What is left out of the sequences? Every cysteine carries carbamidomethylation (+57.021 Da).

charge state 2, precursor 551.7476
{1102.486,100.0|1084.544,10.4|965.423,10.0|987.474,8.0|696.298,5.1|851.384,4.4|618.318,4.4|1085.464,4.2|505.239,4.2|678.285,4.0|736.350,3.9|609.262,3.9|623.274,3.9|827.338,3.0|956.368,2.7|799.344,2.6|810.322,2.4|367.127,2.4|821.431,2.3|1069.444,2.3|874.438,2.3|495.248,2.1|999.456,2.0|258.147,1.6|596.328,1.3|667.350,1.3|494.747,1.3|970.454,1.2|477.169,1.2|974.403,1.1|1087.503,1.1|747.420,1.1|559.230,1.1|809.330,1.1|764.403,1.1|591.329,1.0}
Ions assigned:
  258.147 y2-H2O+
  477.169 internal ESME
  609.262 b5+
  623.274 y5+
  678.285 b6-H2O+
  696.298 b6+
  736.350 y6+
  799.344 a7+
  809.330 b7-H2O+
  810.322 b7-NH3+
  827.338 b7+
  851.384 y7+
  956.368 b8+
  965.423 y8+
  1102.486 precursor+
Proposed sequence: HNDLESMEK
How sure: 99%
Chemical formula: C44H71N13O18S
Calculated mass: 1101.4761 Da
Precursor error: +4.1 ppm
Share of listed intensity explained: 73%
Residues whose order the peaks leave open: none

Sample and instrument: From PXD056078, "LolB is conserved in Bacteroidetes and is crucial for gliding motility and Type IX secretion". Origin (species): Flavobacterium johnsoniae. Proteins were cut into peptides with trypsin. The mass spectrometer used for acquisition was timsTOF Pro.